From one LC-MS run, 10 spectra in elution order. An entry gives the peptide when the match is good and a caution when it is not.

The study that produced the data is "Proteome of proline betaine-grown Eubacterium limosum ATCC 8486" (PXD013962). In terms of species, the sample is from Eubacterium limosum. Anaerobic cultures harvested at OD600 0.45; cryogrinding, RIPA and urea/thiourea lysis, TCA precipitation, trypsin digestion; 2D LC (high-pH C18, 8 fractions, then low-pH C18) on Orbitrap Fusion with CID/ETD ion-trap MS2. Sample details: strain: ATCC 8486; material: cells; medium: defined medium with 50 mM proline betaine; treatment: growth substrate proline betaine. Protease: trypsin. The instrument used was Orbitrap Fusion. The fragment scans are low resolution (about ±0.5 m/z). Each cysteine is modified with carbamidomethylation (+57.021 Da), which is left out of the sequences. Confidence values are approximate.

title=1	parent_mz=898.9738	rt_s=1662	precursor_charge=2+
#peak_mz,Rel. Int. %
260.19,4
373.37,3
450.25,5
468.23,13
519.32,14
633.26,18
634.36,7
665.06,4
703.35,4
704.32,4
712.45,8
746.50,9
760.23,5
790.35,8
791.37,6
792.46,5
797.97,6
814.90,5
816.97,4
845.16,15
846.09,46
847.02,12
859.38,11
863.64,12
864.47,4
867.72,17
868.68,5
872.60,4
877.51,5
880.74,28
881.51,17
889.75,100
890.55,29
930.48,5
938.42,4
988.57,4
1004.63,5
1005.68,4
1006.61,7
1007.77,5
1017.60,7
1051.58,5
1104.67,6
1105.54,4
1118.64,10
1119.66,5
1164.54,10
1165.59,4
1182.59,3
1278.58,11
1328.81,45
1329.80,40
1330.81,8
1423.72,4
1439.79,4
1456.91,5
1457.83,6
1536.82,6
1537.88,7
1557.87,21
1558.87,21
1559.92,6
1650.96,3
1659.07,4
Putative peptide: HTTQPINTICQEILK with an M+1 precursor
Assignment confidence: 99%
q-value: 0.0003
From protein: Serine/threonine protein phosphatase (B2M23_07915, A0AAC9W294)
Order taken from the database: P5-I6, T8-I9, C10-E12, L14-K15
Peak labels: 260.19 [y2], 373.37 [y3], 790.35 [y6], 1004.63 [y8], 1118.64 [y9], 1328.81 [y11], 665.06 [y11²⁺], 1456.91 [y12], 1557.87 [y13], 1659.07 [y14], 468.23 [b4], 792.46 [b7], 1006.61 [b9], 1423.72 [b12], 712.45 [b12²⁺], 1536.82 [b13], 1439.79 [y12-NH3], 450.25 [b4-H2O], 988.57 [b9-H2O], 889.75 [precursor-H2O²⁺], 1005.68 [y8 isotope], 1007.77 [b9 isotope], 1119.66 [y9 isotope], 1329.80 [y11 isotope], 1457.83 [y12 isotope], 1537.88 [b13 isotope], 1558.87 [y13 isotope]

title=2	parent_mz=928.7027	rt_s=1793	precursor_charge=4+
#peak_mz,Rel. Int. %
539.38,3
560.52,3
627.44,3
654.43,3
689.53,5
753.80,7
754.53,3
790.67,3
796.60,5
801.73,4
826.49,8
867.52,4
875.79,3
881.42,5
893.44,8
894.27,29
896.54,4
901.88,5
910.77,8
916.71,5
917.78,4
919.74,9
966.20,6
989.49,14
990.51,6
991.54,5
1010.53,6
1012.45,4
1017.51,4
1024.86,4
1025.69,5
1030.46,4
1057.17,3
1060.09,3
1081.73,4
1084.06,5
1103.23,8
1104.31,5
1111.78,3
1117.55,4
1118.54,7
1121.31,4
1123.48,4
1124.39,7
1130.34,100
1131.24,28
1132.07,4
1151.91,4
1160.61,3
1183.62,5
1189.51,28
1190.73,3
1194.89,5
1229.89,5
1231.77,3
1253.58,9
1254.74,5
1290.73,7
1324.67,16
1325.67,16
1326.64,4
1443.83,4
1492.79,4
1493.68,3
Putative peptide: TLYREFAENEAKPIAQEVDEEERFPQETVDK with an M+1 precursor
Assignment confidence: 99%
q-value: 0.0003
From protein: Acyl-CoA dehydrogenase (B2M23_01180, A0AAC9W1U1)
Order taken from the database: T1-A7, N9-E10, P13-A15, Q16-D19, E20-K31
Peak labels: 989.49 [y16²⁺], 1130.34 [y19²⁺], 881.42 [b7], 1010.53 [b8], 1253.58 [b10], 1324.67 [b11], 867.52 [b15²⁺], 1103.23 [b19²⁺], 1254.74 [b10 isotope], 1325.67 [b11 isotope]

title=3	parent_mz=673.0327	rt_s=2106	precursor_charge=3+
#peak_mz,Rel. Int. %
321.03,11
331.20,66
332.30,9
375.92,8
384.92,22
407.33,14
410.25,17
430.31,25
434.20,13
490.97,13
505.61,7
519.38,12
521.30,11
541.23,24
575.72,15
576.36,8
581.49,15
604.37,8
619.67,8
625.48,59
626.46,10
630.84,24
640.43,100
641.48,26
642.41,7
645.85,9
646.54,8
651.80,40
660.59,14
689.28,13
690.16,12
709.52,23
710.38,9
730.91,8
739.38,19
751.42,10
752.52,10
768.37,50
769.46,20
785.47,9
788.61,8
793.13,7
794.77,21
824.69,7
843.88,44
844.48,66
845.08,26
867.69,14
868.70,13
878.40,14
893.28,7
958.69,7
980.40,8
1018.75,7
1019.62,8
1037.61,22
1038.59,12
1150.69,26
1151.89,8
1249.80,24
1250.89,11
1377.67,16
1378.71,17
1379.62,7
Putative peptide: YVFMQPN[+0.9840]GVLVQPLVPSK
Assignment confidence: 98%
From protein: XRE family transcriptional regulator (B2M23_19735, A0AAC9W501)
Order taken from the database: Y1-V2, Q5-V9, P13-L14, P16-K18
Peak labels: 331.20 [y3], 430.31 [y4], 640.43 [y6], 768.37 [y7], 384.92 [y7²⁺], 867.69 [y8], 490.97 [y9²⁺], 739.38 [y14²⁺], 878.40 [y16²⁺], 410.25 [b3], 541.23 [b4], 1037.61 [b9], 519.38 [b9²⁺], 1150.69 [b10], 575.72 [b10²⁺], 1249.80 [b11], 625.48 [b11²⁺], 1377.67 [b12], 689.28 [b12²⁺], 794.77 [b14²⁺], 843.88 [b15²⁺], 751.42 [y7-NH3], 1019.62 [b9-H2O], 785.47 [b14-H2O²⁺], 641.48 [y6 isotope], 769.46 [y7 isotope], 1038.59 [b9 isotope], 1151.89 [b10 isotope], 1250.89 [b11 isotope], 1378.71 [b12 isotope]

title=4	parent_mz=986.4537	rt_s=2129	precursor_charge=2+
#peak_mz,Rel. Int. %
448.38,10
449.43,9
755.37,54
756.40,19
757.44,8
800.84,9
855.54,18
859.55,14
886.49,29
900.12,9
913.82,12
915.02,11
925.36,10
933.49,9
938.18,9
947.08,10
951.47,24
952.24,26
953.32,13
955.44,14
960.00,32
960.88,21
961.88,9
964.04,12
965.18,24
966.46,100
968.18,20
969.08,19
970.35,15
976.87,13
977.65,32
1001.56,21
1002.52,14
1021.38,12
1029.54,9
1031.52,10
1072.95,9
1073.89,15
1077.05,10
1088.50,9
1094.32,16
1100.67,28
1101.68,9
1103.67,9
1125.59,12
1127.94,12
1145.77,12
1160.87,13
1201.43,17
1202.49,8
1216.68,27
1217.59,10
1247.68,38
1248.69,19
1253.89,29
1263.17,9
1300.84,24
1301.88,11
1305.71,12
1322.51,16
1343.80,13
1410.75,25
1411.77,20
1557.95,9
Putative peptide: INDAFYFVDMPGYGYAK with an M+1 precursor
Assignment confidence: 90%
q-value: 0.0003
From protein: Probable GTP-binding protein EngB (engB, A0AAC9QU64)
Order taken from the database: I1-A4, P11-K17
Peak labels: 755.37 [y7], 886.49 [y8], 1001.56 [y9], 1100.67 [y10], 1247.68 [y11], 1410.75 [y12], 1557.95 [y13], 1216.68 [b10], 756.40 [y7 isotope], 1002.52 [y9 isotope], 1101.68 [y10 isotope], 1217.59 [b10 isotope], 1248.69 [y11 isotope], 1411.77 [y12 isotope]

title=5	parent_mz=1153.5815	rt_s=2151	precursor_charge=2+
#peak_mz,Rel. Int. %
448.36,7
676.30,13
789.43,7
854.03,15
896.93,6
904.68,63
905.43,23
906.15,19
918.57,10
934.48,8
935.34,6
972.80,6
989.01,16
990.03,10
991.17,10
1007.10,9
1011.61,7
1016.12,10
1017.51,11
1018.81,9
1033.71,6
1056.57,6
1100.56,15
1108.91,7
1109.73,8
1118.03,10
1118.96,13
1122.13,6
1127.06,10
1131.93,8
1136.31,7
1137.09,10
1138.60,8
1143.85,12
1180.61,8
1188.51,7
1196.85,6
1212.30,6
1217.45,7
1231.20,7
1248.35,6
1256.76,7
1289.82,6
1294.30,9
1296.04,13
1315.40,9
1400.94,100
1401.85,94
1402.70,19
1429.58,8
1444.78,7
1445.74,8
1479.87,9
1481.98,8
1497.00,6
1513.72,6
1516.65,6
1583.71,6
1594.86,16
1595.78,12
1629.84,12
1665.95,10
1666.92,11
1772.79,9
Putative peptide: AALEAAIANNADYVEIDIAETK with an M+1 precursor
Assignment confidence: 85%
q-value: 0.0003
Order taken from the database: A2-I7, N9-D12, D17-I18, A19-K22
Peak labels: 448.36 [y4], 676.30 [y6], 789.43 [y7], 918.57 [y8], 1017.51 [y9], 1180.61 [y10], 1594.86 [y14], 1665.95 [y15], 1118.03 [y21²⁺], 1516.65 [b15], 1629.84 [b16], 1595.78 [y14 isotope], 1666.92 [y15 isotope]

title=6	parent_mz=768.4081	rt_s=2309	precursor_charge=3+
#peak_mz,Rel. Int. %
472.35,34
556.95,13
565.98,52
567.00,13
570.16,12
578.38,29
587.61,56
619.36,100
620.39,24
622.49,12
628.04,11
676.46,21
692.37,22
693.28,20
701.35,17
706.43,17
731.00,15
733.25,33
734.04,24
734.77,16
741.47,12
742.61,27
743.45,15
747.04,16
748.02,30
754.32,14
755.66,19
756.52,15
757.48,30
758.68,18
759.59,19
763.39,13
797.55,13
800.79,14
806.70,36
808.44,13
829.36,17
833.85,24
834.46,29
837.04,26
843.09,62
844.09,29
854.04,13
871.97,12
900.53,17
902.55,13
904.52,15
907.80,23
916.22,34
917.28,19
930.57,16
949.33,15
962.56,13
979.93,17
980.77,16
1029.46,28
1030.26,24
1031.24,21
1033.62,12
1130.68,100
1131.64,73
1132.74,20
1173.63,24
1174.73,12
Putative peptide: N[+0.9840]KYPGMPIGTLPVDSIFSPIR
Assignment confidence: 85%
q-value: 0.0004
From protein: DNA-directed RNA polymerase subunit alpha (rpoA, A0A0U2WQZ9)
Order taken from the database: N1-Y3, P7-I8, G9-T10, V13-I16, S18-R21
Peak labels: 472.35 [y4], 619.36 [y5], 1033.62 [y9], 1130.68 [y10], 565.98 [y10²⁺], 622.49 [y11²⁺], 701.35 [y13²⁺], 806.70 [y15²⁺], 871.97 [y16²⁺], 900.53 [y17²⁺], 949.33 [y18²⁺], 692.37 [b6], 902.55 [b8], 1173.63 [b11], 587.61 [b11²⁺], 843.09 [b16²⁺], 916.22 [b17²⁺], 620.39 [y5 isotope], 1131.64 [y10 isotope], 1174.73 [b11 isotope]

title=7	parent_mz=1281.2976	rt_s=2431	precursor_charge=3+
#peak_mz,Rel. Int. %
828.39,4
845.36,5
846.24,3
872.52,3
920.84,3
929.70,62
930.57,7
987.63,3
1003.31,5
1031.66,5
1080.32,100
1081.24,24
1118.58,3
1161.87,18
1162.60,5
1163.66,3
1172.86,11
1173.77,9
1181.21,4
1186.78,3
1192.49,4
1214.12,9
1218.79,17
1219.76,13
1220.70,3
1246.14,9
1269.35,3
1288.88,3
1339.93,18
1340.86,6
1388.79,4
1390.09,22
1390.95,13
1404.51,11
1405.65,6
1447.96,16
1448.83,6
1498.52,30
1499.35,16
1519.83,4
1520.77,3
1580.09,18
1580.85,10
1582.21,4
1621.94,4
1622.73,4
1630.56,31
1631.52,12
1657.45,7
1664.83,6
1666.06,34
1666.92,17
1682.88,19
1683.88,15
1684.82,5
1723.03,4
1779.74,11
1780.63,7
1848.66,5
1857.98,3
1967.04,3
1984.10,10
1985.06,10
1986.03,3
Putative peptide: ALVGGLATYTSEIEN[+0.9840]YPGFPAGSSGLGLMDLFHEQAK
Assignment confidence: 45%
Alternative assignments: ALVGGLATYTSEIENYPGFPAGSSGLGLMDLFHEQAK with an M+1 precursor (45%)
Either deamidation, or the instrument picked a heavier isotope.
From protein: Pyridine nucleotide-disulfide oxidoreductase (B2M23_03330, A0AAC9W216)
Peak labels (best match): 872.52 [y7], 987.63 [y8], 1118.58 [y9], 1857.98 [y18], 929.70 [y18²⁺], 1003.31 [y19²⁺], 1031.66 [y20²⁺], 1080.32 [y21²⁺], 1161.87 [y22²⁺], 1339.93 [y25²⁺], 1404.51 [y26²⁺], 1447.96 [y27²⁺], 1498.52 [y28²⁺], 1580.09 [y29²⁺], 1630.56 [y30²⁺], 1666.06 [y31²⁺], 1723.03 [y32²⁺], 1779.74 [y34²⁺], 1192.49 [b24²⁺], 1848.66 [b36²⁺], 1214.12 [y35-H2O³⁺], 828.39 [b9-H2O]

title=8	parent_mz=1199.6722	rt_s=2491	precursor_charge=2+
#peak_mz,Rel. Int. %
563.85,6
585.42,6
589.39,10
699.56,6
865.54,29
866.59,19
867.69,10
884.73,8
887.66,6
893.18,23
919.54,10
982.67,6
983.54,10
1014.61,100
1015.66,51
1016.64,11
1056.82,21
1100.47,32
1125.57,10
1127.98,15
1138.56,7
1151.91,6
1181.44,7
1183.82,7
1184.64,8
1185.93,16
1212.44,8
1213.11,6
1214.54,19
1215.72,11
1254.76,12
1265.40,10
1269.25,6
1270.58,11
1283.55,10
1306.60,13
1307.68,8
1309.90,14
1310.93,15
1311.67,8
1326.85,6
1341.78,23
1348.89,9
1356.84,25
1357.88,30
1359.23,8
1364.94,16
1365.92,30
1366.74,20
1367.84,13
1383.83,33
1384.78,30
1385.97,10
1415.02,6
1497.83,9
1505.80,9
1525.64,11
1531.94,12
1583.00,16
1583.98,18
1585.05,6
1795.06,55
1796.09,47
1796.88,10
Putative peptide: VVSFGLPDPASLSIPQTVLELSK with an M+1 precursor
Assignment confidence: 90%
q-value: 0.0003
From protein: Type IV pili twitching motility protein PilT (B2M23_01635, A0AAC9QRI5)
Order taken from the database: F4-L6, P7-D8, P9-A10, S11-L12, S13-I14, P15-V18, L19-K23
Peak labels: 589.39 [y5], 1014.61 [y9], 1415.02 [y13], 1583.00 [y15], 1795.06 [y17], 1056.82 [y20²⁺], 1100.47 [y21²⁺], 983.54 [b10], 1183.82 [b12], 1383.83 [b14], 1309.90 [y12-H2O], 585.42 [b6-H2O], 1015.66 [y9 isotope], 1384.78 [b14 isotope], 1583.98 [y15 isotope], 1796.09 [y17 isotope]

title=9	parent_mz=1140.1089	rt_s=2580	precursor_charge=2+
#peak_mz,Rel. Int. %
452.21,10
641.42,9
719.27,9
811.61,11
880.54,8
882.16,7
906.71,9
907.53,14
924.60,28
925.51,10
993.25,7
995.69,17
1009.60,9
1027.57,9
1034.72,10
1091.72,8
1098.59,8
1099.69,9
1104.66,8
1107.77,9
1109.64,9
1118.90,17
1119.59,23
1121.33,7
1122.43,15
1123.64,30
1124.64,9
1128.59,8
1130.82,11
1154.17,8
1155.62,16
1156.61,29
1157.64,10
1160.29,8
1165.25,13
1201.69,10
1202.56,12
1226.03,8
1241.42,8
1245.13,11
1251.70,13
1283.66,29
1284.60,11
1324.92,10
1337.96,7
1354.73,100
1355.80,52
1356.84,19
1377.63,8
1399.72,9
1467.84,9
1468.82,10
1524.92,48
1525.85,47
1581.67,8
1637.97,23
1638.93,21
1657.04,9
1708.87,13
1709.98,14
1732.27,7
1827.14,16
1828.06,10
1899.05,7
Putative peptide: IGIASQALGIAQGAFEEAVAYAK with an M+1 precursor
Assignment confidence: 99%
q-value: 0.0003
Order taken from the database: I1-Q6, A18-V19, A20-K23
Peak labels: 452.21 [y4], 880.54 [y8], 1027.57 [y9], 1098.59 [y10], 1155.62 [y11], 1283.66 [y12], 1354.73 [y13], 1467.84 [y14], 1524.92 [y15], 1637.97 [y16], 1708.87 [y17], 641.42 [b7], 811.61 [b9], 924.60 [b10], 995.69 [b11], 1123.64 [b12], 1251.70 [b14], 1657.04 [b17], 1827.14 [b19], 1009.60 [y9-H2O], 906.71 [b10-H2O], 907.53 [b10-NH3], 1130.82 [precursor-H2O²⁺], 925.51 [b10 isotope], 1124.64 [b12 isotope], 1284.60 [y12 isotope], 1355.80 [y13 isotope], 1468.82 [y14 isotope], 1525.85 [y15 isotope], 1828.06 [b19 isotope]

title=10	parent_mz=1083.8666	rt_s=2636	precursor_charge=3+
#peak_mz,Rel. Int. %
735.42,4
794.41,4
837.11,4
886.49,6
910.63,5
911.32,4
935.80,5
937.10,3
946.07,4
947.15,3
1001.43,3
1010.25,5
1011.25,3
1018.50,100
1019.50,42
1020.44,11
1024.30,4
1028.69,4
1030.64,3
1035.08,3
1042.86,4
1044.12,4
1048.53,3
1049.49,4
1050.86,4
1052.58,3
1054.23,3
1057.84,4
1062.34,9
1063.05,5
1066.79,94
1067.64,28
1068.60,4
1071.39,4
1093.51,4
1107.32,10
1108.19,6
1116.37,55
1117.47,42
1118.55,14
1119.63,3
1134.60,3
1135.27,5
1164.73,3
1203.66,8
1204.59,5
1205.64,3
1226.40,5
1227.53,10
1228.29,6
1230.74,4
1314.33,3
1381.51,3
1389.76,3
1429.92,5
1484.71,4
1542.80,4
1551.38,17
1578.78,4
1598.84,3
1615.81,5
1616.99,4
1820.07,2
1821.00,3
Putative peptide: FTLPVCEENIGELLGFAQLVPGENMVDEK with an M+1 precursor
Assignment confidence: 90%
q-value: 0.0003
Order taken from the database: T2-I10, G11-E12, G22-E23, N24-K29
Peak labels: 735.42 [y6], 1018.50 [y9], 1230.74 [y11], 1551.38 [y28²⁺], 1203.66 [b10], 1389.76 [b12], 1615.81 [b14], 837.11 [b15²⁺], 1820.07 [b16], 910.63 [b16²⁺], 946.07 [b17²⁺], 1010.25 [b18²⁺], 1066.79 [b19²⁺], 1116.37 [b20²⁺], 1164.73 [b21²⁺], 1484.71 [b13-H2O], 1107.32 [b20-H2O²⁺], 1062.34 [a9], 1019.50 [y9 isotope], 1204.59 [b10 isotope], 1616.99 [b14 isotope], 1821.00 [b16 isotope]